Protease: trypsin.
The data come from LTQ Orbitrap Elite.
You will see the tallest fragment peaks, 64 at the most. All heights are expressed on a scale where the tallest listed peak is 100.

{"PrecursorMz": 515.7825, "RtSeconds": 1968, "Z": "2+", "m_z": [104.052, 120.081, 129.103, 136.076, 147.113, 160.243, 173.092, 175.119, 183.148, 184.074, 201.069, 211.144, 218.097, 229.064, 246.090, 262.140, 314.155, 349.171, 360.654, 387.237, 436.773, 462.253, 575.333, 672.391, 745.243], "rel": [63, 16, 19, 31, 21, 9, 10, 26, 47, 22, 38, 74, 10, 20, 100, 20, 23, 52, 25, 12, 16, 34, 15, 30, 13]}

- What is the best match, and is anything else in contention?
  * MNIPLLSDK	0.99

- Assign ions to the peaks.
  104.052 -> immonium M, 129.103 -> y1-H2O, 147.113 -> y1, 183.148 -> IP-CO internal, 211.144 -> IP internal, 218.097 -> a2, 229.064 -> b2-NH3, 246.090 -> b2, 262.140 -> y2, 349.171 -> y3, 462.253 -> y4, 575.333 -> y5, 672.391 -> y6

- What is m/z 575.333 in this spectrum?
  Peak m/z 575.333 -> y5: the last 5 residues (LLSDK), charge 1+.